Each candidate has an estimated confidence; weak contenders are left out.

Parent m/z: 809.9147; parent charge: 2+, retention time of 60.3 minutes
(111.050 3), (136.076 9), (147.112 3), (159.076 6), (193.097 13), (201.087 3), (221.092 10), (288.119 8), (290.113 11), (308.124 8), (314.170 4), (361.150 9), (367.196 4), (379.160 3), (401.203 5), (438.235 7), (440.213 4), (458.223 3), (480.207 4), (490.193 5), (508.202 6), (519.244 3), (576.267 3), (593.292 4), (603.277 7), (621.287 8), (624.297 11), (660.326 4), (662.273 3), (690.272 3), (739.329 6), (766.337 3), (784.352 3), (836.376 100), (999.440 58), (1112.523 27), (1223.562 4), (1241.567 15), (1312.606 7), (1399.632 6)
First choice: SLVHNMVVGVSEGYK
Reliability: 60%
Other contenders: none of these (prob. 40%)
Annotated peaks: {"y1": 147.112, "y3": 367.196, "y12^2+": 660.326, "imm. Y": 136.076}
Looks chimeric with: GYSAELYPDGEAGYK, charge 2, m/z 810.36; its peaks: b2 221.092, b3 308.124, b4 379.160, y4 438.235, b5 508.202, b6 621.287, y6 624.297, y7 739.329, b7 784.352, y8 836.376, y9 999.440, y10 1112.523, y11 1241.567, y12 1312.606, y13 1399.632

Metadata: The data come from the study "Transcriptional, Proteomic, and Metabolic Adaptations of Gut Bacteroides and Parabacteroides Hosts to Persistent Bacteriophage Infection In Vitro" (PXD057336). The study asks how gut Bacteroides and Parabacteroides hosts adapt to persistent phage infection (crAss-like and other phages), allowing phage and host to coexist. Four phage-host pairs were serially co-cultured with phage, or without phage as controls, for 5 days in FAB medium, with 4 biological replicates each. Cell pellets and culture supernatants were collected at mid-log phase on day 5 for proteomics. Cleaved with trypsin. Fragmentation was carried out by HCD, with Orbitrap Exploris 480 as the instrument.